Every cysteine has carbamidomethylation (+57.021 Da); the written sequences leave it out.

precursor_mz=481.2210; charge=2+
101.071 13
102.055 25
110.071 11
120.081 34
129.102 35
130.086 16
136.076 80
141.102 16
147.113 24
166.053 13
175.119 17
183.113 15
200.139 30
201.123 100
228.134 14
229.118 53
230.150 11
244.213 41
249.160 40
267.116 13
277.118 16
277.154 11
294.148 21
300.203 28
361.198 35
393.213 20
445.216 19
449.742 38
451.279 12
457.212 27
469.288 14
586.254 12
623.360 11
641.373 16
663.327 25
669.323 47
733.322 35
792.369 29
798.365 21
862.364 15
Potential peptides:
* VEFEYM[+15.9949]K (0.99)
PTMs: oxidation on M6
Elemental formula: C44H64N8O14S
Cleavages seen: 6 of 6
Protein match: Ran-binding protein, putative (EHI_009630, C4LZ37)
Location: 524-530
Precursor neutral mass: 960.427 Da
Residues the ladder does not order: none
Peaks accounted for: imm. E 102.06, imm. F 120.08, y1-H2O 129.10, y1-NH3 130.09, imm. Y 136.08, y1 147.11, a2 201.12, b2 229.12, y2-CH4SO 230.15, internal-EF 277.12, y2 294.15, y3-CH4SO 393.21, y3 457.21, y4 586.25, y5-CH4SO 669.32, y5 733.32, y6-CH4SO 798.37, y6 862.36

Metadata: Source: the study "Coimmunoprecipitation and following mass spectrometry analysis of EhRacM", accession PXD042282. The analysed material came from Entamoeba histolytica HM-1:IMSS. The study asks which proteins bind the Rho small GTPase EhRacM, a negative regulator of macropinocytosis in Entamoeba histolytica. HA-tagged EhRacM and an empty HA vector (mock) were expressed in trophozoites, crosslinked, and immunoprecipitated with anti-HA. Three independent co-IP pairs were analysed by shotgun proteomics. Sample details: strain: HM-1:IMSS; material: trophozoites; genotype: empty vector (pEhEx-HA mock); treatment: DSP crosslinking; medium: BIS medium; extract: anti-HA co-immunoprecipitation eluate. Digestion of the proteins employed trypsin. For these measurements the instrument was Orbitrap Fusion Lumos.